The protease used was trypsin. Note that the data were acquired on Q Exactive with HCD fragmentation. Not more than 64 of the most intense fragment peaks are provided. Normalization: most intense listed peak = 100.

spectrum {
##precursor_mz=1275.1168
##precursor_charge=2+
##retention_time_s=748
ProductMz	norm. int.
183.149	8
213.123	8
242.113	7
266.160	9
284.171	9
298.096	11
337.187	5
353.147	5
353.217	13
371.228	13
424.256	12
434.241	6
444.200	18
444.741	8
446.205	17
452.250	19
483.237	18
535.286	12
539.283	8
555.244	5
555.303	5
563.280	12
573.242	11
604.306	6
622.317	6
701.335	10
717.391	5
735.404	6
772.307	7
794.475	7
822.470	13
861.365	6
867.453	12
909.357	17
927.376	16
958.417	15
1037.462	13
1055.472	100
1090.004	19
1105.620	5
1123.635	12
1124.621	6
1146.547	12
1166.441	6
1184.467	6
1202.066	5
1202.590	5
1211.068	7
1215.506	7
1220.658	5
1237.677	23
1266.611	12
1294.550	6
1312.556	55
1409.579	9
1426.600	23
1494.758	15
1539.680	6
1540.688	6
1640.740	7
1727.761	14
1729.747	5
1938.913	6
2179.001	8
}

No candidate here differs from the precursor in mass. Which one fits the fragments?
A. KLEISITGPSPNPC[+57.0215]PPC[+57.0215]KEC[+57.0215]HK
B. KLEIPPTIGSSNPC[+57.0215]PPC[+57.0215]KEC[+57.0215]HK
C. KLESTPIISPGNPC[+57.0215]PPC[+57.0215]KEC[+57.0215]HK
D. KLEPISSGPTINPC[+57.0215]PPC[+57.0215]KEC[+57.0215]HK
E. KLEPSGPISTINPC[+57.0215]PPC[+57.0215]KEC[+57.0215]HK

E: KLEPSGPISTINPC[+57.0215]PPC[+57.0215]KEC[+57.0215]HK.

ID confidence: 99%
Identified fragments: int PSG at 242.113 | y2-H2O at 266.160 | y2 at 284.171 | int C[+57.0215]H at 298.096 | b3-H2O at 353.217 | b3 at 371.228 | y3 at 444.200 | int PSGPI at 452.250 | int PPC[+57.0215]K at 483.237 | int PSGPIS at 539.283 | y4 at 573.242 | y5 at 701.335 | int PPC[+57.0215]KEC[+57.0215] at 772.307 | a8 at 794.475 | b8 at 822.470 | y6 at 861.365 | y7 at 958.417 | y8-H2O at 1037.462 | y8 at 1055.472 | y19 2+ at 1090.004 | b11-H2O at 1105.620 | b11 at 1123.635 | b21 2+ at 1202.066 | y21 2+ at 1211.068 | y9 at 1215.506 | b12-NH3 at 1220.658 | b12 at 1237.677 | precursor-NH3 2+ at 1266.611 | y10-H2O at 1294.550 | y10 at 1312.556 | y11-NH3 at 1409.579 | y11 at 1426.600 | b14 at 1494.758 | y12 at 1539.680 | y12 13C at 1540.688 | y13 at 1640.740 | y14 at 1727.761 | y19 at 2179.001